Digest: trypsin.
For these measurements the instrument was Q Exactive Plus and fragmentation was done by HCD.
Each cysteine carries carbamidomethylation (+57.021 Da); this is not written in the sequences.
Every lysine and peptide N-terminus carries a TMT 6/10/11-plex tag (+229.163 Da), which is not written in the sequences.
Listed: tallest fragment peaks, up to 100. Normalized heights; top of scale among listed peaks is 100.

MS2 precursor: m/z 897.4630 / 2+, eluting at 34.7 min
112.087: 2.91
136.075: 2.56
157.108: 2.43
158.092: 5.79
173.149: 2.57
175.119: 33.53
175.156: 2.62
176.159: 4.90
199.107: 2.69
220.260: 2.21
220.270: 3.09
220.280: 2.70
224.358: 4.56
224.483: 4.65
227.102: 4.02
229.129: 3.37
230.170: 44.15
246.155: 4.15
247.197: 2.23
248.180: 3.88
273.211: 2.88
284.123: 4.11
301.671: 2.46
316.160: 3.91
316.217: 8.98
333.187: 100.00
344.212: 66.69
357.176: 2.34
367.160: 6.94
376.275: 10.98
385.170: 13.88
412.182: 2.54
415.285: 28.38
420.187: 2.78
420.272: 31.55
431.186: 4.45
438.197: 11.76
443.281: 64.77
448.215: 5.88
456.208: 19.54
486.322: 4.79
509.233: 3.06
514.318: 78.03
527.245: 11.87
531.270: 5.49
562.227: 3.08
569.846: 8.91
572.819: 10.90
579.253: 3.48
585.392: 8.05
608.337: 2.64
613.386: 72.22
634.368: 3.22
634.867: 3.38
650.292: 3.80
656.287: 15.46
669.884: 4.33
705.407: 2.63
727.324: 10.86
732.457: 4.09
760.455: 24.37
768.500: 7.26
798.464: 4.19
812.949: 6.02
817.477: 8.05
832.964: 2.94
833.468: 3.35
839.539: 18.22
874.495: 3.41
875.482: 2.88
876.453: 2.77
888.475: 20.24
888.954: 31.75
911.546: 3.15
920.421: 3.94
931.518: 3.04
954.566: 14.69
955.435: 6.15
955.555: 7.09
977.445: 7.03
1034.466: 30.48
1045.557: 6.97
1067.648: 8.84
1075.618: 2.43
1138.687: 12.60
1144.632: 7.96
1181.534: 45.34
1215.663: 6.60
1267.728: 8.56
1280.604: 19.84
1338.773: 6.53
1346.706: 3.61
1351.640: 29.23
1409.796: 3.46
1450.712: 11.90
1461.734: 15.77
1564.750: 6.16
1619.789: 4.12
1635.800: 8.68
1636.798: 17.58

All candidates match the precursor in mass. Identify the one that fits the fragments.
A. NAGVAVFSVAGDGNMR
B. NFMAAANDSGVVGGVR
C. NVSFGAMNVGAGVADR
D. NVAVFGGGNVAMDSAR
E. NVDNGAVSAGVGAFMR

Option: D; peptide: NVAVFGGGNVAMDSAR.

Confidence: confident, 99%
Peak annotations: imm R-NH3 112.087 | y1-H2O 157.108 | y1-NH3 158.092 | y1 175.119 | y2-NH3 229.129 | intact tag 230.170 | y2 246.155 | y3-NH3 316.160 | a1 316.217 | y3 333.187 | b1 344.212 | a2 415.285 | y4-NH3 431.186 | b2 443.281 | y4 448.215 | a3 486.322 | b3 514.318 | y5-NH3 562.227 | y5 579.253 | a4 585.392 | b4 613.386 | y6 650.292 | a5 732.457 | b5 760.455 | b6 817.477 | b7 874.495 | p-NH3²⁺ 888.954 | y9 920.421 | b8 931.518 | y10 977.445 | y11 1034.466 | b9 1045.557 | b10 1144.632 | y12 1181.534 | b11 1215.663 | y13 1280.604 | b12 1346.706 | y14 1351.640 | y15 1450.712 | b13 1461.734 | b15 1619.789